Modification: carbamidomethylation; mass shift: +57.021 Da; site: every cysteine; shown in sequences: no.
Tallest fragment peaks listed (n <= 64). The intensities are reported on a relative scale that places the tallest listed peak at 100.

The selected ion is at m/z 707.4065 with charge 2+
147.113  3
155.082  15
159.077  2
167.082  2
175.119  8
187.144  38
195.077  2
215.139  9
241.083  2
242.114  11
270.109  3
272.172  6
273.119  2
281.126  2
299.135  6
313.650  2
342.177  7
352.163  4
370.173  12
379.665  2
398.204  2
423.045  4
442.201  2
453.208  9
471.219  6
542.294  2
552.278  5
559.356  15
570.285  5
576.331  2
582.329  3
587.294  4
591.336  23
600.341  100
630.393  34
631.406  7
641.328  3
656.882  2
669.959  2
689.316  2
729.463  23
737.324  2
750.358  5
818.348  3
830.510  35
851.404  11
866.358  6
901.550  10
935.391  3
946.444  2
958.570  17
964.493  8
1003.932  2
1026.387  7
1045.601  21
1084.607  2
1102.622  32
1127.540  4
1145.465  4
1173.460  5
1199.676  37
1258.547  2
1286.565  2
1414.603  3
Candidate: TLPGSGATVAGTLLR (0.99)
Elemental formula: C61H108N18O20
Precursor mass error: -0.2 ppm
Share of listed intensity explained: 75%
Bond coverage: 11 of 14
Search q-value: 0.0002
Protein: Coagulation factor V (F5, O88783)
Residues: 794-808
Species: Mus musculus
Neutral mass: 1412.798 Da
Residues whose order the peaks leave open: G11-L14
Ion assignments:
m/z 600.341: y13 2+
m/z 187.144: a2
m/z 1199.676: y13
m/z 830.510: y8
m/z 630.393: y6
m/z 1102.622: y12
m/z 591.336: y13-H2O 2+
m/z 729.463: y7
m/z 1045.601: y11
m/z 958.570: y10
m/z 559.356: y5
m/z 155.082: int(PG)
m/z 370.173: int(PGSGA)
m/z 242.114: int(PGS)
m/z 901.550: y9
m/z 215.139: b2
m/z 175.119: y1
m/z 299.135: int(PGSG)
m/z 471.219: int(PGSGAT)
m/z 656.882: y14 2+
m/z 273.119: int(GSGA)
m/z 1084.607: y12-H2O
Probably co-isolated: ASEYLTYWEPR/2 at m/z 707.84, with b2 159.077, y2 272.172, y4 587.294, y5 750.358, y6 851.404, y7 964.493

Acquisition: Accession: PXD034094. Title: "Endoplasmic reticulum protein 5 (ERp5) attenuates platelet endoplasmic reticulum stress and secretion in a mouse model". Sample species: Mus musculus. Experimental condition: genotype: wild type; material: platelet releasate; treatment: thrombin 0.5 U/ml; time: 5 min; sex: male. Cleavage enzyme: trypsin. Acquisition: HCD on Q Exactive HF.